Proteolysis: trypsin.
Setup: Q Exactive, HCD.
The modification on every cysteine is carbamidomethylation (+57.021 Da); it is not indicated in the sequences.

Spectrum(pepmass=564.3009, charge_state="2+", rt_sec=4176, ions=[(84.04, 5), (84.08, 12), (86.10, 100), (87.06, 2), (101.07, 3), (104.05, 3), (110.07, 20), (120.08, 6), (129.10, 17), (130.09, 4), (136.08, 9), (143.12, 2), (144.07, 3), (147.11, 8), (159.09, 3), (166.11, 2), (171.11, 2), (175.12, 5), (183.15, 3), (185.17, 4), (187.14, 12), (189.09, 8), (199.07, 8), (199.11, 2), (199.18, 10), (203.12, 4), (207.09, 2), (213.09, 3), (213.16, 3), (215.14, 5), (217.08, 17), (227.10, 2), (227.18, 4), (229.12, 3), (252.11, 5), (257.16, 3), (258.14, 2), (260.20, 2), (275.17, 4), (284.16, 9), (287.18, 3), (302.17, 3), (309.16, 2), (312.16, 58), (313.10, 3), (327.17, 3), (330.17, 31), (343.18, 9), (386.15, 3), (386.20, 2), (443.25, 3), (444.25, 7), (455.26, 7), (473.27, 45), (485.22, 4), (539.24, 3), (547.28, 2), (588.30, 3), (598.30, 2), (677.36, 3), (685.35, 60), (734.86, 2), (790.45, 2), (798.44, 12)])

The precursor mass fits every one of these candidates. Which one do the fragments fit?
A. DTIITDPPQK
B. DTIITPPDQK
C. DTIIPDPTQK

DTIIPDPTQK, candidate C.

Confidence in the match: 0.99
Fragment assignments:
imm. Q-17 84.04
imm. K-17 84.08
imm. L/I 86.10
imm. Q 101.07
y1-18 129.10
y1-17 130.09
y1 147.11
int PT-28 171.11
int TI-28 187.14
a2 189.09
b2-18 199.07
int PT 199.11
int II-28 199.18
int PD 213.09
int TI 215.14
b2 217.08
int II 227.18
y2-18 257.16
y2-17 258.14
y2 275.17
a3 302.17
int PTQ-18 309.16
b3-18 312.16
int PTQ 327.17
b3 330.17
y6^2 343.18
b4 443.25
y4-18 455.26
y4 473.27
int PDPTQ 539.24
y5 588.30
y6 685.35
y7 798.44